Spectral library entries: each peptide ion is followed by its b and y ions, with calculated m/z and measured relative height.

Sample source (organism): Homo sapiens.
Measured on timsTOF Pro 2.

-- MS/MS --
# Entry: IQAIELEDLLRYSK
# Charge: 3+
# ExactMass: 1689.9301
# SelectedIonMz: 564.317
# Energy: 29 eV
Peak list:
242.150,"29" = b2+
313.187,"36" = b3+
512.277,"62" = y8++
553.309,"31" = y4+
568.819,"16" = y9++
633.340,"100" = y10++
666.393,"19" = y5+
668.398,"26" = b6+
689.882,"68" = y11++
725.401,"80" = y12++
779.477,"36" = y6+
789.430,"45" = y13++
894.504,"46" = y7+
912.467,"38" = b8+
1023.547,"56" = y8+
1025.551,"33" = b9+
1136.631,"7" = y9+
1138.635,"19" = b10+
1265.674,"42" = y10+

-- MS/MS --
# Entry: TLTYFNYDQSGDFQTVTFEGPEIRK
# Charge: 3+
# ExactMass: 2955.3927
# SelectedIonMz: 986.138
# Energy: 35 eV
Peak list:
316.187,"57" = b3+
479.250,"36" = b4+
488.267,"100" = y8++
538.790,"32" = y9++
626.318,"52" = b5+
638.848,"55" = y11++
699.415,"42" = y6+
740.361,"48" = b6+
828.457,"17" = y7+
833.925,"40" = y14++
862.436,"60" = y15++
903.425,"72" = b7+
905.952,"22" = y16++
1018.452,"19" = b8+
1027.495,"17" = y18++
1076.573,"31" = y9+
1109.027,"51" = y19++
1166.048,"17" = y20++
1175.642,"18" = y10+
1233.542,"34" = b10+
1239.582,"19" = y21++
1321.114,"34" = y22++
1371.638,"33" = y23++

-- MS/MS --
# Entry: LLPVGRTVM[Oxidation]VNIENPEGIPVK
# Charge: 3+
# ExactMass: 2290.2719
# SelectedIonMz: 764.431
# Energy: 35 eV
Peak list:
343.234,"24" = y3+
370.221,"57" = y7++
427.243,"76" = y8++
513.340,"58" = y5+
598.845,"54" = b11++
642.382,"58" = y6+
719.908,"77" = b13++
728.379,"74" = y13++
739.435,"49" = y7+
776.929,"38" = b14++
836.535,"45" = b8+
853.478,"48" = y8+
934.999,"10" = y17++
982.520,"56" = y9+
984.533,"46" = y18++
1033.059,"100" = y19++
1082.639,"28" = b10+
1095.604,"11" = y10+
1209.647,"10" = y11+
1308.716,"30" = y12+
1309.766,"10" = b12+

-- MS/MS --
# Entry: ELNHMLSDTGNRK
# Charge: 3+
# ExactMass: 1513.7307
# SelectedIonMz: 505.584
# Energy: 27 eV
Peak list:
345.680,"63" = y6++
389.196,"36" = y7++
417.257,"51" = y3+
445.738,"73" = y8++
474.278,"32" = y4+
494.236,"59" = b4+
511.258,"78" = y9++
575.326,"100" = y5+
579.788,"8" = y10++
625.276,"7" = b5+
636.809,"56" = y11++
684.820,"41" = b12++
690.353,"43" = y6+
693.351,"56" = y12++
738.360,"24" = b6+
777.385,"45" = y7+
825.392,"36" = b7+
890.469,"26" = y8+
1021.510,"9" = y9+

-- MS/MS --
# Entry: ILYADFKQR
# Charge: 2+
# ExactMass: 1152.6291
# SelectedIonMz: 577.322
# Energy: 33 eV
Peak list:
227.175,"21" = b2+
303.178,"28" = y2+
390.239,"14" = b3+
431.272,"16" = y3+
578.341,"64" = y4+
693.368,"100" = y5+
764.405,"55" = y6+
851.466,"26" = b7+
927.468,"66" = y7+
979.525,"8" = b8+
1040.552,"47" = y8+

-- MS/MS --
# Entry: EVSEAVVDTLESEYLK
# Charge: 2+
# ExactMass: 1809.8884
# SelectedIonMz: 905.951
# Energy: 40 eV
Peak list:
316.150,"49" = b3+
423.260,"44" = y3+
516.230,"100" = b5+
615.298,"47" = b6+
639.335,"31" = y5+
714.367,"43" = b7+
768.377,"79" = y6+
829.394,"21" = b8+
881.461,"56" = y7+
930.441,"42" = b9+
982.509,"23" = y8+
1097.536,"74" = y9+
1196.604,"20" = y10+
1295.673,"38" = y11+
1366.710,"34" = y12+
1388.643,"22" = b13+